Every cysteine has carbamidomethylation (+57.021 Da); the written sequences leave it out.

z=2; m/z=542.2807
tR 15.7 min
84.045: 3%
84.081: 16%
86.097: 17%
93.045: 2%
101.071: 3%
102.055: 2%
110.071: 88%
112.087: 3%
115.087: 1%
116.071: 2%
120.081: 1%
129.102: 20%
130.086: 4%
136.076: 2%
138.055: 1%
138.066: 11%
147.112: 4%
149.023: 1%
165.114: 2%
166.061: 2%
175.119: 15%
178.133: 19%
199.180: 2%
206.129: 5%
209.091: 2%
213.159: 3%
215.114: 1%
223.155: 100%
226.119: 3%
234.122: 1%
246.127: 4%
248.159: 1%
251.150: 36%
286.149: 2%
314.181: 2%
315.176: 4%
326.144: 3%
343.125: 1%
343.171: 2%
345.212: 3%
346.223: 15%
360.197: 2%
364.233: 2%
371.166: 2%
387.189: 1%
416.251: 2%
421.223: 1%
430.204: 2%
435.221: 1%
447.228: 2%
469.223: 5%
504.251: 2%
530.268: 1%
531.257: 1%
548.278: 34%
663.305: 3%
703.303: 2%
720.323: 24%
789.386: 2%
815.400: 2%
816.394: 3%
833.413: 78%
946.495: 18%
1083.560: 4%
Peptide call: HIIGDTSGQR (confidence 0.99)
Error: -0.0 ppm
Intensity explained: 76%
Backbone bonds with an ion: 8 of 9
Taxon: Schistosoma mansoni
Precursor neutral mass: 1082.547 Da
Fragment matches: 175.12 y(1) | 360.20 y(3) | 447.23 y(4) | 548.28 y(5) | 663.31 y(6) | 720.32 y(7) | 833.41 y(8) | 946.50 y(9) | 251.15 b(2) | 364.23 b(3) | 286.15 y(2)-NH3 | 343.17 y(3)-NH3 | 430.20 y(4)-NH3 | 530.27 y(5)-H2O | 531.26 y(5)-NH3 | 703.30 y(7)-NH3 | 815.40 y(8)-H2O | 816.39 y(8)-NH3 | 346.22 b(3)-H2O | 223.16 a(2) | 387.19 internal IGDT | 84.05 immonium Q-NH3 | 86.10 immonium L/I | 101.07 immonium Q | 110.07 immonium H | 112.09 immonium R-NH3

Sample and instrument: The sample was taken from Schistosoma mansoni. Adult worms perfused from mice at 45 days, fixed in RNAlater, microdissected; sonicated, RapiGest denaturation, reduction/alkylation, trypsin digestion; nano-LC-MS/MS DDA on Q Exactive HF, Orbitrap Fusion (CID/HCD) or Q Exactive (geLC). Experimental condition: material: male head; time: adult, 45 days after mouse infection; sex: male. Enzyme: trypsin.